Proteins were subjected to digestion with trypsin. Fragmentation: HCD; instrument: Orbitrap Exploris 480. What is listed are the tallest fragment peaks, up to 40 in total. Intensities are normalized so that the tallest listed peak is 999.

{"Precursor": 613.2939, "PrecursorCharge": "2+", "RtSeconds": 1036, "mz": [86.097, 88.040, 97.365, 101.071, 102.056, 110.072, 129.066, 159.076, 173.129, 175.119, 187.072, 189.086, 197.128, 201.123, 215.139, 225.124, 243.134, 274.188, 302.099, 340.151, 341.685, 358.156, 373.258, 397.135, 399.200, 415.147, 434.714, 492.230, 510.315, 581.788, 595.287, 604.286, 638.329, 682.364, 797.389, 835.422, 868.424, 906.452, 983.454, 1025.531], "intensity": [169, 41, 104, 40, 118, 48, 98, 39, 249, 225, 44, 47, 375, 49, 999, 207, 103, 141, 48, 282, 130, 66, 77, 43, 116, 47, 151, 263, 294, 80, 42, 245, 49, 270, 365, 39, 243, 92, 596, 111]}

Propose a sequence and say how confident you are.
EIDADGDHVVR
Est. probability: 0.99
Runners-up: none in contention

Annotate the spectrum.
mz,ion
86.097,imm. L/I
88.040,imm. D
102.056,a1
110.072,imm. H
159.076,internal-DA-CO
175.119,y1
187.072,internal-DA
215.139,a2
225.124,b2-H2O
243.134,b2
274.188,y2
302.099,internal-DAD
340.151,b3-H2O
341.685,y6^2+
373.258,y3
399.200,y7^2+
434.714,y8^2+
492.230,y9^2+
510.315,y4
604.286,precursor-H2O^2+
682.364,y6
797.389,y7
868.424,y8
983.454,y9

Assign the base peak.
The annotation at m/z 215.139 is a2, which stands for the first 2 residues (EI), charge 1+, minus CO.

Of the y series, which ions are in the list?
y1, y2, y3, y4, y6, y7, y8 and y9.

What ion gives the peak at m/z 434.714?
The peak at m/z 434.714 is assigned to y8^2+, which represents the last 8 residues (ADGDHVVR), charge 2+.